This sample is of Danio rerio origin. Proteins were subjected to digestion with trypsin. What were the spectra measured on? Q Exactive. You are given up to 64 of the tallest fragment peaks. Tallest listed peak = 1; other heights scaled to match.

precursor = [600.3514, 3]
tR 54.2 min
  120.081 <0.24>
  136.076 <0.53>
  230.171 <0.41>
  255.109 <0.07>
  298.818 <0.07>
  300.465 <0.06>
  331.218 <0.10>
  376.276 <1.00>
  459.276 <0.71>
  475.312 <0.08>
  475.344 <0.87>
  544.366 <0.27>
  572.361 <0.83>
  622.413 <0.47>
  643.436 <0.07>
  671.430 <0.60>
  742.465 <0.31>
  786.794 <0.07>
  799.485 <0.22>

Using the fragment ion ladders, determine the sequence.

A neutral mass of 1798.032 Da follows from the precursor at m/z 600.3514 with charge 3+.

y series, read from the C-terminus, starting from water plus a proton (19.018):
y1 376.276: +357.258 = K(+229.16)
y2 475.344: +99.068 = V
y3 622.413: +147.069 = F
Beyond the last y ion, up to the whole peptide (MH+): 1176.63 = unidentified residues

b ions: N-terminus first, starting mass one proton (1.007):
b1 331.218: +330.211 = T with the terminal +229.16
b2 459.276: +128.058 = Q
b3 572.361: +113.085 = L/I
b4 671.430: +99.069 = V
b5 742.465: +71.035 = A
b6 799.485: +57.020 = G

Given the precursor mass, the b ion at 799.485 and the y ion at 622.413 break bonds that are 378.15 apart: unidentified residues

Result: (+229.16)-TQLVAG[378.15 Da]FVK(+229.16), incomplete where a mass is shown. Each L may be isoleucine.

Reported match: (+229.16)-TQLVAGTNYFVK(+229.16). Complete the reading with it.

TNY accounts for the 378.15 gap (calc. 378.154).
The whole peptide comes to 1798.039 Da, against 1798.032 measured.

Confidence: high, 99%
Peak identities: 376.276 -> y1+ | 475.344 -> y2+ | 572.361 -> b3+ | 459.276 -> b2+ | 671.430 -> b4+ | 136.076 -> immonium Y | 622.413 -> y3+ | 230.171 -> cleaved tag | 742.465 -> b5+ | 544.366 -> a3+ | 120.081 -> immonium F | 799.485 -> b6+ | 331.218 -> b1+ | 643.436 -> a4+